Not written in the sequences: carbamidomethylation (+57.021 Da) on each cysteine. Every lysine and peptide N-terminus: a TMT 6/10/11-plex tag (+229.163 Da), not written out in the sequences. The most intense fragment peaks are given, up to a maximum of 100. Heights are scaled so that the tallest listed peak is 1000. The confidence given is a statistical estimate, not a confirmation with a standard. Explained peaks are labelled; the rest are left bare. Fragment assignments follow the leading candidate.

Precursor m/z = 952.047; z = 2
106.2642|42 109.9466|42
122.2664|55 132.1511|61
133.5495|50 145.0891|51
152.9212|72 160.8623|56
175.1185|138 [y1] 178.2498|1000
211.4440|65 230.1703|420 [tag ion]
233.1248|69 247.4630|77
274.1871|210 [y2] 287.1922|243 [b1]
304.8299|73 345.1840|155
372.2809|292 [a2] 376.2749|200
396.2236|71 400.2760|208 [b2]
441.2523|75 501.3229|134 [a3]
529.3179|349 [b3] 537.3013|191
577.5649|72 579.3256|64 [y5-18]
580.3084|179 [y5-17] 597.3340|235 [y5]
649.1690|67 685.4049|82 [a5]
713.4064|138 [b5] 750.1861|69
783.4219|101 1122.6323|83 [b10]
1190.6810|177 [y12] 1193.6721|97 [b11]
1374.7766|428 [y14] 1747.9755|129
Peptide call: GLEPSPAAVAALPPEVR, 0.99
Modified residues: only the fixed ones; Calculated mass: 1902.0778 Da; Intensity explained: 55%; Backbone bonds with an ion: 9 of 16; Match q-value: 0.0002

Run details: organism=Homo sapiens. The sample: material: secretome (cell culture supernatant). Protease used: trypsin. Recorded on Q Exactive.